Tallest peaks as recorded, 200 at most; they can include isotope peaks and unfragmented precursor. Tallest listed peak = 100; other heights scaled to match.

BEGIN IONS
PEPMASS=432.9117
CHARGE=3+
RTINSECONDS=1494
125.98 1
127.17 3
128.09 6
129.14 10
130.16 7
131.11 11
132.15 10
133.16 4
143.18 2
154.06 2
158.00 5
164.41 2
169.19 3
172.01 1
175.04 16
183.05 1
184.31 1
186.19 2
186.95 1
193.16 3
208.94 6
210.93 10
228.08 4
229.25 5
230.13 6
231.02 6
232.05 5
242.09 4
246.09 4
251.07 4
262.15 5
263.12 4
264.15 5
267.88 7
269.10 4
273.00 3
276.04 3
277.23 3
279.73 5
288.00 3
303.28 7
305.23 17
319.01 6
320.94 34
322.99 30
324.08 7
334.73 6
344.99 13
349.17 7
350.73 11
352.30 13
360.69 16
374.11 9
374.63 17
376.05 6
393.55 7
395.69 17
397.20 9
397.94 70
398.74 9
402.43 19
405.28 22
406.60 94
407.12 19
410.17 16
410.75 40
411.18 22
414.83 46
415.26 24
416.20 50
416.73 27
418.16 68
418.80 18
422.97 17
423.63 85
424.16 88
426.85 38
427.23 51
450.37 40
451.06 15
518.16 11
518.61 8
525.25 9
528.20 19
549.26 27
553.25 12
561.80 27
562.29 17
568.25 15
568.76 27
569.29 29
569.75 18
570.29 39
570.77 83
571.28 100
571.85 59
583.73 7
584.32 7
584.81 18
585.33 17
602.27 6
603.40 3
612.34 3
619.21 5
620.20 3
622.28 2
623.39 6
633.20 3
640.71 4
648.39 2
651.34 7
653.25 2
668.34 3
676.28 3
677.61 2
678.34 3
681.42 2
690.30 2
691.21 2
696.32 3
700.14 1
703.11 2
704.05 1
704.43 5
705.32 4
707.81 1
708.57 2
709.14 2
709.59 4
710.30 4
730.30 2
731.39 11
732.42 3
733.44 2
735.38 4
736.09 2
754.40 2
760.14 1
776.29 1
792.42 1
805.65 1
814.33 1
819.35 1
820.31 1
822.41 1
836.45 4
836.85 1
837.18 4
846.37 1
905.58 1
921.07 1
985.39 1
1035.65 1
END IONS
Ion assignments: 175.04 (y1 +R), 262.15 (y2 +S), 349.17 (y3 +S), 450.37 (y4 +T), 549.26 (y5 +V), 678.34 (y6 +E), 735.38 (y7 +G), 836.45 (y8 +T), 418.80 (y8²⁺), 562.29 (b2 +(+304.21)-RT), 374.63 (b4²⁺ +GE), 424.16 (b5²⁺ +V), 518.16 (b7²⁺ +TS), 561.80 (b8²⁺ +S), 415.26 (b5-H2O²⁺), 427.23 (precursor-H2O³⁺)
Hits:
- (+304.21)-RTGEVTSSR (prob. 0.99)
PTMs: a TMTpro tag on the N-terminus | Formula: C46[13C]7H94N16[15N]2O19 | Calculated monoisotopic mass: 1295.7118 Da | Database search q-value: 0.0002 | Organism: Streptomyces formicae | Observed mass: 1295.713 Da

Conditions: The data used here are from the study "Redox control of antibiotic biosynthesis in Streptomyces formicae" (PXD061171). Organism(s): Streptomyces formicae. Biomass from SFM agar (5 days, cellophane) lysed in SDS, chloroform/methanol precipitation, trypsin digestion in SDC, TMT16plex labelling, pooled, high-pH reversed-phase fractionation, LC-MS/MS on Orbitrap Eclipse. Recorded for this sample: material: whole-cell biomass; medium: SFM agar; time: 5 days growth. enzyme=trypsin. The measurements used Orbitrap Eclipse as the mass spectrometer and CID for fragmentation. Fragments were measured at unit resolution, so match them within 0.5 m/z.